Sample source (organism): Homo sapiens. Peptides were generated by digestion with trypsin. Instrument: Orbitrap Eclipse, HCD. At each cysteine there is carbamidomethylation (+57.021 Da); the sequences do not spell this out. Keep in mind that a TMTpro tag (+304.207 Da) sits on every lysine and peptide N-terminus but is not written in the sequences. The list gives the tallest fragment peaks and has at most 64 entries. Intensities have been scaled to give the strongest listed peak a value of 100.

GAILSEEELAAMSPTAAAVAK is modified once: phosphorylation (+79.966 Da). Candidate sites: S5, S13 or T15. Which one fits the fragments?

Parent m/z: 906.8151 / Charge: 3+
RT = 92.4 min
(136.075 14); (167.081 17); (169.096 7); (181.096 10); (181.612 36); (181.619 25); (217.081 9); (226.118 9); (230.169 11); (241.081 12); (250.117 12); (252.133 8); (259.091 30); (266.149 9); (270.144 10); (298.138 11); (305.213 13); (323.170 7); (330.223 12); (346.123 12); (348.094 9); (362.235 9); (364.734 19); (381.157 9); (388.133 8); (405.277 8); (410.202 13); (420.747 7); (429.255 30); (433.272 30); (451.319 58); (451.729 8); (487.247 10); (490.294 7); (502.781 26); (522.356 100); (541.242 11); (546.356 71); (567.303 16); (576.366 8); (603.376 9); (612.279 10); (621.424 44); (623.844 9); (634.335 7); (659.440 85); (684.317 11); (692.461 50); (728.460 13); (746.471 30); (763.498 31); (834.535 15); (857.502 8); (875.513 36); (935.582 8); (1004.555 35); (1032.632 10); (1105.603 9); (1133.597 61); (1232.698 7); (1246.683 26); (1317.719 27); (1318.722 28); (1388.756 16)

Assigned site S13: GAILSEEELAAMS(ph)PTAAAVAK. Agreement with y7 at 935.582 and y8 at 1032.632 is found for S13 but not for T15. b6 at 875.513, b7 at 1004.555 and b8 at 1133.597 can be matched with the modification on S13, but not with it on S5.

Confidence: 99%
Ion assignments:
522.356  y2
659.440  b4
546.356  b3
1133.597  b8
451.319  y1
692.461  y4
621.424  y3
875.513  b6
1004.555  b7
763.498  y5
433.272  b2
746.471  b5
259.091  int(EE)
1318.722  b10 M+1
1317.719  b10
1246.683  b9
1388.756  b11
834.535  y6
305.213  tag ion
728.460  b5-H2O
346.123  int(SEE)
241.081  int(EE-H2O)
1032.632  y8
270.144  int(PTA)
1105.603  a8
217.081  int(SE)
362.235  b1
252.133  int(PTA-H2O)
857.502  b6-H2O
405.277  a2
388.133  int(EEE)
935.582  y7
1232.698  y10-H3PO4